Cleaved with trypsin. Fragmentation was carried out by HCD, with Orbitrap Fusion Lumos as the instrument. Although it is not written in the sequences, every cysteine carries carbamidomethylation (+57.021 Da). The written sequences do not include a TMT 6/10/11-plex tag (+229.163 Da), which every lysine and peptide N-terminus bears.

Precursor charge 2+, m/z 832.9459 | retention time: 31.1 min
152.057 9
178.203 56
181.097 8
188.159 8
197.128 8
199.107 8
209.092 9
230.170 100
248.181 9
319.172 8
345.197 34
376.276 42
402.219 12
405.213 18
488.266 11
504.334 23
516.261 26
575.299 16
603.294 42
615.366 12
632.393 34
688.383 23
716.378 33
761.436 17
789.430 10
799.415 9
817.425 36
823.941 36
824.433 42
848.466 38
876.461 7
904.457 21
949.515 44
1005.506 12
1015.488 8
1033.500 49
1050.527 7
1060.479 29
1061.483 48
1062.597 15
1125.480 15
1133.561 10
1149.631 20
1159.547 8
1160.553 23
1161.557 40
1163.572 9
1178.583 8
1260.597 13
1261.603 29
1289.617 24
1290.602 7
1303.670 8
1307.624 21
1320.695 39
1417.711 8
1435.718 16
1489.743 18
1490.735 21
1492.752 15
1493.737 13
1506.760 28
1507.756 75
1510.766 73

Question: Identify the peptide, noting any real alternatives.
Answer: DGNSLTSEQQK
Assignment confidence: 0.99

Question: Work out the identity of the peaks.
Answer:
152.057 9 n/a
178.203 56 n/a
181.097 8 n/a
188.159 8 n/a
197.128 8 n/a
199.107 8 n/a
209.092 9 n/a
230.170 100 tag ion
248.181 9 n/a
319.172 8 n/a
345.197 34 b1
376.276 42 y1
402.219 12 b2
405.213 18 n/a
488.266 11 a3
504.334 23 y2
516.261 26 b3
575.299 16 a4
603.294 42 b4
615.366 12 y3-NH3
632.393 34 y3
688.383 23 a5
716.378 33 b5
761.436 17 y4
789.430 10 a6
799.415 9 b6-H2O
817.425 36 b6
823.941 36 parent-H2O^2+
824.433 42 parent-NH3^2+
848.466 38 y5
876.461 7 a7
904.457 21 b7
949.515 44 y6
1005.506 12 a8
1015.488 8 b8-H2O
1033.500 49 b8
1050.527 7 n/a
1060.479 29 n/a
1061.483 48 n/a
1062.597 15 y7
1125.480 15 n/a
1133.561 10 a9
1149.631 20 y8
1159.547 8 n/a
1160.553 23 n/a
1161.557 40 b9
1163.572 9 n/a
1178.583 8 n/a
1260.597 13 n/a
1261.603 29 n/a
1289.617 24 b10
1290.602 7 n/a
1303.670 8 y10-NH3
1307.624 21 n/a
1320.695 39 y10
1417.711 8 n/a
1435.718 16 n/a
1489.743 18 n/a
1490.735 21 n/a
1492.752 15 n/a
1493.737 13 n/a
1506.760 28 n/a
1507.756 75 n/a
1510.766 73 n/a